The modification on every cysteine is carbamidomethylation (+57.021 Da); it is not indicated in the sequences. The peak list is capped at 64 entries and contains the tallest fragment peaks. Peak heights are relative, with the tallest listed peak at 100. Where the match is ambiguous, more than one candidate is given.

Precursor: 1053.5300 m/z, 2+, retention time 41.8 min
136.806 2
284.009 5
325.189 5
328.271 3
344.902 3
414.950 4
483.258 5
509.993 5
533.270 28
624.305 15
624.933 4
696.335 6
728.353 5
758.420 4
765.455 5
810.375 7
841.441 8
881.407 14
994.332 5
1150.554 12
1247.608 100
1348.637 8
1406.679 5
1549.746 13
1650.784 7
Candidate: AALSLTGSGTPPTAANYPSSSR
Confidence: high
Modifications: none
Calculated mass: 2105.0389 Da
Precursor mass error: +3.1 ppm
Matched intensity: 80%
Bond coverage: 9 of 21
Source protein: Serine/arginine repetitive matrix protein 2 (SRRM2, Q9UQ35)
Species: Homo sapiens
Observed mass: 2105.045 Da
Peak labels: 1247.608 (y12+); 533.270 (y5+); 624.305 (y12++); 881.407 (y8+); 1549.746 (y16+); 1150.554 (y11+); 841.441 (b10-H2O+); 1348.637 (y13+); 810.375 (y7+); 1650.784 (y17+); 696.335 (y6+); 325.189 (b4-H2O+)

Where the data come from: Taxonomy: Homo sapiens. Fragmentation technique: HCD.